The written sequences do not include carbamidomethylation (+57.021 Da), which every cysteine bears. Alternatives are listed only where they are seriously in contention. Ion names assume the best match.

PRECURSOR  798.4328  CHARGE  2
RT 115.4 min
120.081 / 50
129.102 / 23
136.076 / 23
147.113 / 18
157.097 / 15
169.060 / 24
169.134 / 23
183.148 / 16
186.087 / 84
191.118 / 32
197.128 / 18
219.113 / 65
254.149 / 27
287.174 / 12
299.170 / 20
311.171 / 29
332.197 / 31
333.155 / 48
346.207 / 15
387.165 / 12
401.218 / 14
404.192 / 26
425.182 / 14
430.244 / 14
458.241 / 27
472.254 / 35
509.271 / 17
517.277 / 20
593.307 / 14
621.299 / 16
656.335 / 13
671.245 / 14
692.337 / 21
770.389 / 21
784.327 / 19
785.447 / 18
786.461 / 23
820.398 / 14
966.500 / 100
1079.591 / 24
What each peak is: {"y1": 147.113, "y3": 346.207, "y4": 509.271, "y5": 656.335, "y6": 770.389, "y8": 966.500, "y9": 1079.591, "b2": 186.087, "b3": 333.155, "b4": 404.192, "b5": 517.277, "y1-H2O": 129.102, "b2-NH3": 169.060, "b4-NH3": 387.165, "int. PV-CO": 169.134, "int. FA-CO": 191.118, "int. PV": 197.128, "int. FA": 219.113, "int. PVN": 311.171, "int. FAL": 332.197, "int. NFY": 425.182, "int. PVNF": 458.241, "int. PVNFY": 621.299, "int. PVNFYA": 692.337, "immonium F": 120.081, "immonium Y": 136.076}
ID: GQFALIPVNFYAQK
Confidence: 0.99
Mods: none
Elemental formula: C77H114N18O19
Calculated monoisotopic mass: 1594.8508 Da
Mass error: +0.2 ppm
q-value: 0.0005
Neutral mass: 1594.851 Da

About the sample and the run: Experimental condition: organism: human gut metagenome; material: feces; clinical group: idiopathic REM sleep behaviour disorder. Digest: trypsin. These spectra were measured on Q Exactive HF.